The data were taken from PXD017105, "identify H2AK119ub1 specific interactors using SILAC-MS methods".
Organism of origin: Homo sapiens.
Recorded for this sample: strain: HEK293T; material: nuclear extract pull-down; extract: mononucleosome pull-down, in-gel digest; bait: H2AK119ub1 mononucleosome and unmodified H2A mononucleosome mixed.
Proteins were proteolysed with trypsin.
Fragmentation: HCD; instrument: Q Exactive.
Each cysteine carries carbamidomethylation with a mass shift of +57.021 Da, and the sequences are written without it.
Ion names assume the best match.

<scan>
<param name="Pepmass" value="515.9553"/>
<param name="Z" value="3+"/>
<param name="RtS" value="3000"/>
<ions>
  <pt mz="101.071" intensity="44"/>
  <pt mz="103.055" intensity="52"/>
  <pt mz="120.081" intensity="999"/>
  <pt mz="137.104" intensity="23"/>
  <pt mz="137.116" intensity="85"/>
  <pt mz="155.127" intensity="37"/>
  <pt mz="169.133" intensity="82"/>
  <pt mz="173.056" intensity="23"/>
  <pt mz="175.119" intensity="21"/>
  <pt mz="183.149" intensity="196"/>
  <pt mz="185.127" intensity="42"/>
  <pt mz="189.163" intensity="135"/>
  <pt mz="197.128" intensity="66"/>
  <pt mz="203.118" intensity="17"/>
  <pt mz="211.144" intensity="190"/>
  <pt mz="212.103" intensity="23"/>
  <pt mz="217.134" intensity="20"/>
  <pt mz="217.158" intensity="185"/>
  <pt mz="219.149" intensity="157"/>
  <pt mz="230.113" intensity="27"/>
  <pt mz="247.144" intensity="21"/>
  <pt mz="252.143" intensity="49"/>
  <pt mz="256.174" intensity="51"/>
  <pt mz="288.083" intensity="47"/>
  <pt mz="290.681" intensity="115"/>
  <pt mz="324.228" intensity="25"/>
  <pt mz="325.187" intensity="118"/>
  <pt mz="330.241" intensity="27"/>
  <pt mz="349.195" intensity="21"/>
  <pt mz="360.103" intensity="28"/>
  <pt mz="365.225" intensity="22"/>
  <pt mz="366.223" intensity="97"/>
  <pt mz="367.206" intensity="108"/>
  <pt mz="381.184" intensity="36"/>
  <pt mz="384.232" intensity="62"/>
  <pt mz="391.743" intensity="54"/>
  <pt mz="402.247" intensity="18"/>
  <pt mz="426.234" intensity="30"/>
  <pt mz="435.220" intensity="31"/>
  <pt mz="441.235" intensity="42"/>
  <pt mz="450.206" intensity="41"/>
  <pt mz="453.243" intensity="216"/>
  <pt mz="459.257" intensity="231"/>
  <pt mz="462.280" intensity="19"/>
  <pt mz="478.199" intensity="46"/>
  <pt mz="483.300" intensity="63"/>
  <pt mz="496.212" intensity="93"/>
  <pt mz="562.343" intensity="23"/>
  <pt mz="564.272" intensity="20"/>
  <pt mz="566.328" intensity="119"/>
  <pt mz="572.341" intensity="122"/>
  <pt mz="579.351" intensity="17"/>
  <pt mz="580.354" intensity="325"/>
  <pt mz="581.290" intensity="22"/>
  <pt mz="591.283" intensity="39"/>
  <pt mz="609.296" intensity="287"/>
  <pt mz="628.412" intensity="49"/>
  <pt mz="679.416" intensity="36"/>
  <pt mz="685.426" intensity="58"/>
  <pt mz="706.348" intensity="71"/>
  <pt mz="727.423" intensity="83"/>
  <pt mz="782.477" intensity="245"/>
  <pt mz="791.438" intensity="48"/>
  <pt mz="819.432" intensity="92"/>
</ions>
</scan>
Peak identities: 155.13 = y1+ +K(+8), 256.17 = y2+ +T, 384.23 = y3+ +Q, 483.30 = y4+ +V, 580.35 = y5+ +P, 290.68 = y5++, 727.42 = y6+ +F, 252.14 = b2+ +K(+8)D, 381.18 = b3+ +E, 496.21 = b4+ +D, 609.30 = b5+ +I, 706.35 = b6+ +P, 819.43 = b7+ +L, 137.12 = y1-H2O+, 366.22 = y3-H2O+, 367.21 = y3-NH3+, 562.34 = y5-H2O+, 478.20 = b4-H2O+, 591.28 = b5-H2O+, 791.44 = a7+, 169.13 = int. PV-CO, 183.15 = int. IP-CO, 197.13 = int. PV, 211.14 = int. IP, 212.10 = int. QT-H2O, 230.11 = int. QT, 324.23 = int. IPL, 325.19 = int. PVQ, 360.10 = int. DED, 426.23 = int. PVQT, 101.07 = Q immonium, 120.08 = F immonium
Best candidate: K(+8)DEDIPLFPVQTK(+8) - 0.99
Modifications: a heavy SILAC label on K1 and a heavy SILAC label on K13 | Calculated mass: 1544.8421 Da | Intensity explained: 63% | Bond coverage: 11 of 12 | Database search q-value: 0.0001 | Neutral mass: 1544.844 Da